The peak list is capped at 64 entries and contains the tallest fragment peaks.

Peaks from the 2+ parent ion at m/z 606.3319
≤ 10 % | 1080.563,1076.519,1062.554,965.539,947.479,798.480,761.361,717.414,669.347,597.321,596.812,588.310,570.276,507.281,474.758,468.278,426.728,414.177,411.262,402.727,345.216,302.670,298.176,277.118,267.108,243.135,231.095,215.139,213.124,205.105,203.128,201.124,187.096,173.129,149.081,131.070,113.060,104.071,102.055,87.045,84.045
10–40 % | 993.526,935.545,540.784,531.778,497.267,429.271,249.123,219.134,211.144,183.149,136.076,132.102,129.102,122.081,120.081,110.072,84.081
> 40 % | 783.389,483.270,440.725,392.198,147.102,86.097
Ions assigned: [(132.102, "y1 +L"), (219.134, "y2 +S"), (429.271, "y4 +PL"), (798.480, "y7 +RVN"), (935.545, "y8 +H"), (468.278, "y8^2"), (277.118, "b2 +FE"), (414.177, "b3 +H"), (570.276, "b4 +R"), (669.347, "b5 +V"), (783.389, "b6 +N"), (392.198, "b6^2"), (440.725, "b7^2 +P"), (993.526, "b8 +L"), (497.267, "b8^2"), (1080.563, "b9 +S"), (540.784, "b9^2"), (201.124, "y2-H2O"), (411.262, "y4-H2O"), (1062.554, "b9-H2O"), (531.778, "b9-H2O^2"), (249.123, "a2"), (597.321, "precursor-H2O^2"), (183.149, "internal-PL-CO"), (211.144, "internal-PL"), (267.108, "internal-EH"), (298.176, "internal-PLS"), (507.281, "internal-HRVN"), (84.045, "immonium E-H2O"), (86.097, "immonium L/I"), (102.055, "immonium E"), (110.072, "immonium H"), (120.081, "immonium F")]
Shortlist: {"FEHRVNPLSL": "99%"}
Formula: C55H86N16O15 | Monoisotopic mass: 1210.6459 Da | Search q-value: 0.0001 | Protein match: 26S proteasome non-ATPase regulatory subunit 13 (PSMD13, Q9UNM6) | Residues: 67-76 | Organism: Homo sapiens

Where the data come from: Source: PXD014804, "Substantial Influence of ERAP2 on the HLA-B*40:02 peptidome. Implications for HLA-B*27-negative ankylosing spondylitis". Sample from Homo sapiens. The sample: strain: HMy2.C1R transfected with HLA-B*40:02; material: B lymphoblastoid cells; extract: HLA class I-bound peptides (W6/32 immunoaffinity, acid elution). Was there a digestion step? No, the peptides were measured without protease treatment. Note that the data were acquired on Q Exactive with HCD fragmentation.